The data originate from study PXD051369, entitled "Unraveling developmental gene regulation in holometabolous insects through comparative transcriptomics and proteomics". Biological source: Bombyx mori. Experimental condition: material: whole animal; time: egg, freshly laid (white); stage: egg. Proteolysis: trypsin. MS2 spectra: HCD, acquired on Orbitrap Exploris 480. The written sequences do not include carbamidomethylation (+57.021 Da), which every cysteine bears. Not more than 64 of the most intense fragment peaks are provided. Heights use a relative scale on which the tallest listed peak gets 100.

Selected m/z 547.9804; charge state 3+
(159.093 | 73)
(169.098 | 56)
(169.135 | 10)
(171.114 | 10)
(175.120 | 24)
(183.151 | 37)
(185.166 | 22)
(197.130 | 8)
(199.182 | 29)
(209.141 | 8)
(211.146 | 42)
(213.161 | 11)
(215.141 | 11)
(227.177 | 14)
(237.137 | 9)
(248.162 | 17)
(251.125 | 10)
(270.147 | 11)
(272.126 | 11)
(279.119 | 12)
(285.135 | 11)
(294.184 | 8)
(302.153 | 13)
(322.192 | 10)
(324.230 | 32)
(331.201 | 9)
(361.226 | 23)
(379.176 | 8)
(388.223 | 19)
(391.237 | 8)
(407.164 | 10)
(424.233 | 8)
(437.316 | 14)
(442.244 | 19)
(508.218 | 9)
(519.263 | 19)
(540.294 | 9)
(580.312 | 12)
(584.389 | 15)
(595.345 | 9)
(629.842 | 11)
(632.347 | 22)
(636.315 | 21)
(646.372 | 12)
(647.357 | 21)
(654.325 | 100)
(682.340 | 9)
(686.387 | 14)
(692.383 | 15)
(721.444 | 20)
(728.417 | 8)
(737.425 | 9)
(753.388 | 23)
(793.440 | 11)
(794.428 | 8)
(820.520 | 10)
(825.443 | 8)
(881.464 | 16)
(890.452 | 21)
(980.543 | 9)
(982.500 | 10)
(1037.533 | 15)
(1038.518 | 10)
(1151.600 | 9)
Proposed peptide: PAPLLLFHVPDGHTK
Match probability: 98%
Competing matches: none found
Modified residues: none; Chemical formula: C78H120N20O19; Error: +9.4 ppm; Backbone bonds with an ion: 8 of 14; Measured neutral mass: 1640.919 Da
Assigned peaks:
- y6, 654.325
- b2, 169.098
- PLL internal, 324.230
- y7, 753.388
- b4-18, 361.226
- y11^2, 632.347
- y6-18, 636.315
- y8, 890.452
- PLLLFH internal, 721.444
- y4, 442.244
- y9^2, 519.263
- y2, 248.162
- y9, 1037.533
- PLLLF internal, 584.389
- PLLL internal, 437.316
- PDGHT internal, 508.218
- y13^2, 737.425
- y4-18, 424.233
- y13-18^2, 728.417